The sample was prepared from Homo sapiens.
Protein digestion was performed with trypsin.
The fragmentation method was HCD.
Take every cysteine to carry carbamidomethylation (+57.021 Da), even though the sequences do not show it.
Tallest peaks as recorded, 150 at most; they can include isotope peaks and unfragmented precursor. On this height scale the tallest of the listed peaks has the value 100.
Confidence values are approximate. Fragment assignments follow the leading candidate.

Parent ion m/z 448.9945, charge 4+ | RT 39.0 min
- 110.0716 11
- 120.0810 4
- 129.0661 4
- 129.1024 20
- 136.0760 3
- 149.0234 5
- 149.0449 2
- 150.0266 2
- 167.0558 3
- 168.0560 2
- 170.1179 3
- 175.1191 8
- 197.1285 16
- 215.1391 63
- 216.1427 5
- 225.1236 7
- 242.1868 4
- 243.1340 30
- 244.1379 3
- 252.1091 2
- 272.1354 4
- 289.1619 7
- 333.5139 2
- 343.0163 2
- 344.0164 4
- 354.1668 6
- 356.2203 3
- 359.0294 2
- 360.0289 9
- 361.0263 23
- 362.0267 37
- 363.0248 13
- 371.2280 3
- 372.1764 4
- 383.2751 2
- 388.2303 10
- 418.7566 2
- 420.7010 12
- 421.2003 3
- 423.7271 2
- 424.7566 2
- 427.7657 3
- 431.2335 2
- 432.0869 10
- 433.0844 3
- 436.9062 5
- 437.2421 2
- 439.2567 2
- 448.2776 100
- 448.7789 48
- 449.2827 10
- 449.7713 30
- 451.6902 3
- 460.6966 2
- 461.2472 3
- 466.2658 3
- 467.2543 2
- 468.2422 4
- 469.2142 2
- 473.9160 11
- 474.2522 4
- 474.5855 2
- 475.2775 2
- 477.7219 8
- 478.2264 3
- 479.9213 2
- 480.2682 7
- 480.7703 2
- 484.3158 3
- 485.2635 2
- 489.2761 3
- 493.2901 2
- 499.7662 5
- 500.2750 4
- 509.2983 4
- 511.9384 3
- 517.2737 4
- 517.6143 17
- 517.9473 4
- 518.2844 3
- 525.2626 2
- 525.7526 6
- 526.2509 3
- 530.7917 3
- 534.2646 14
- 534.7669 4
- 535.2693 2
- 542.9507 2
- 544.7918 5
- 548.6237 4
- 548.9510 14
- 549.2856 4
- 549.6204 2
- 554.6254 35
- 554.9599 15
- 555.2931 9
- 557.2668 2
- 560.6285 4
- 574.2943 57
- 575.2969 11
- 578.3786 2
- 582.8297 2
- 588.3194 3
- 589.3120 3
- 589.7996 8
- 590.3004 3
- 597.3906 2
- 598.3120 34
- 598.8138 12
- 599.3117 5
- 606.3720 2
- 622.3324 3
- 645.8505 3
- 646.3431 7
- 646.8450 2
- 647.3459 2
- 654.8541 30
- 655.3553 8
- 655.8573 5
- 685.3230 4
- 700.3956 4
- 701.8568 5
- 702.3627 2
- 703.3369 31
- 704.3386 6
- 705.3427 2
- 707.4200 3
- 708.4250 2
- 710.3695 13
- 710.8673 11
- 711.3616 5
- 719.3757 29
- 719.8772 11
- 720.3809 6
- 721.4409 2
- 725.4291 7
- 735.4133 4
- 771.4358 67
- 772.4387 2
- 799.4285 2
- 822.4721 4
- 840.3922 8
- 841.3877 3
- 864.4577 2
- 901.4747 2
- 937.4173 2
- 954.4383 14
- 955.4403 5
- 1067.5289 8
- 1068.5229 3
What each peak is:
* 215.14 = a2
* 574.29 = y5
* 598.31 = y10^2+
* 703.34 = y6
* 243.13 = b2
* 654.85 = y11^2+
* 719.38 = y12^2+
* 517.61 = y13^3+
* 954.44 = y8
* 534.26 = y9^2+
* 710.37 = y12-H2O^2+
* 598.81 = y10^2+ isotope
* 420.70 = y7^2+
* 110.07 = immonium H
* 575.30 = y5 isotope
* 710.87 = y12-H2O^2+ isotope
* 719.88 = y12^2+ isotope
* 388.23 = y3
* 1067.53 = y9
* 175.12 = y1
* 655.36 = y11^2+ isotope
* 477.72 = y8^2+
* 840.39 = y7
* 589.80 = y10-NH3^2+
* 225.12 = b2-H2O
* 646.34 = y11-NH3^2+
* 289.16 = y2
* 525.75 = y9-NH3^2+
* 704.34 = y6 isotope
* 354.17 = internal-EIE-H2O
* 720.38 = y12^2+ 2nd isotope
* 599.31 = y10^2+ 2nd isotope
* 436.91 = y11^3+
* 655.86 = y11^2+ 2nd isotope
* 216.14 = a2 isotope
* 955.44 = y8 isotope
* 534.77 = y9^2+ isotope
* 517.95 = y13^3+ isotope
* 560.63 = y14^3+
* 517.27 = y4
* 242.19 = internal-IK
* 372.18 = internal-EIE
* 272.14 = y2-NH3
* 685.32 = y6-H2O
* 645.85 = y11-H2O^2+
* 589.31 = y10-H2O^2+
* 478.23 = y8^2+ isotope
* 526.25 = y9-NH3^2+ isotope
* 518.28 = y13^3+ 2nd isotope
* 1068.52 = y9 isotope
* 356.22 = b3
* 371.23 = internal-EIK
* 244.14 = b2 isotope
* 484.32 = internal-IEIK
* 421.20 = y7^2+ isotope
* 590.30 = y10-NH3^2+ isotope
* 493.29 = internal-KINH
* 937.42 = y8-NH3
* 646.85 = y11-NH3^2+ isotope
* 437.24 = y11^3+ isotope
* 469.21 = y8-NH3^2+
* 479.92 = y12^3+
* 252.11 = internal-NH
* 485.26 = b4
* 525.26 = y9-H2O^2+
* 535.27 = y9^2+ 2nd isotope
* 705.34 = y6 2nd isotope
* 467.25 = b4-H2O
* 647.35 = y11-NH3^2+ 2nd isotope
* 557.27 = y5-NH3
Peptide matches:
- IEIEIKINHEGEVNR [confident, 99%]
PTMs: none
Elemental formula: C77H129N23O26
Theoretical neutral mass: 1791.9479 Da
Mass error: +0.5 ppm
Share of listed intensity explained: 49%
Cleavages seen: 14 of 14
Protein match: Histone-binding protein RBBP4 (RBBP4, Q09028)
Observed mass: 1791.949 Da